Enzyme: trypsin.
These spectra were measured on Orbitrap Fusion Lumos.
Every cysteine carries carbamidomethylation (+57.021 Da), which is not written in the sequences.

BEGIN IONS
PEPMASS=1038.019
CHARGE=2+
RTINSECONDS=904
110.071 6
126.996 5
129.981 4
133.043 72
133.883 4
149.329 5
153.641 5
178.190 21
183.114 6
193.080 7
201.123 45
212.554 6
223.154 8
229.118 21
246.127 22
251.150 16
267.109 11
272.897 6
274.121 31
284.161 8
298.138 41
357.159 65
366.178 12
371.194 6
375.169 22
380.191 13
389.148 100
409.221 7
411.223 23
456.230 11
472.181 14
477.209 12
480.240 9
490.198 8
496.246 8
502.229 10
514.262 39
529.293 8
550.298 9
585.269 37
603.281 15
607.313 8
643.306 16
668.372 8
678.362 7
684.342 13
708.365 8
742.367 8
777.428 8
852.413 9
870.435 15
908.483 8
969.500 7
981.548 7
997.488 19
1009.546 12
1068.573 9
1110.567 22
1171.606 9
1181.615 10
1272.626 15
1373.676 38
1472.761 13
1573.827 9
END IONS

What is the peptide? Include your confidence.
DICLTVTTSTIQVEHLASS - 0.99

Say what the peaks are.
110.071 immonium H; 133.043 immonium C(cam); 193.080 y2; 201.123 a2; 223.154 internal-HL-CO; 229.118 b2; 246.127 internal-IC-CO; 251.150 internal-HL; 267.109 internal-EH; 274.121 internal-IC; 357.159 internal-CLT-H2O; 366.178 internal-VEH; 375.169 internal-CLT; 380.191 internal-EHL; 389.148 b3; 409.221 internal-HLAS; 496.246 y5-H2O; 502.229 b4; 514.262 y5; 585.269 b5-H2O; 603.281 b5; 643.306 y6; 684.342 b6-H2O; 742.367 y7; 852.413 y8-H2O; 870.435 y8; 1171.606 y11; 1272.626 y12; 1373.676 y13; 1472.761 y14; 1573.827 y15

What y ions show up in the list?
y2, y5, y6, y7, y8, y11, y12, y13, y14 and y15.

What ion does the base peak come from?
The ion observed at m/z 389.148 is b3. It represents the first 3 residues (DIC), charge 1+.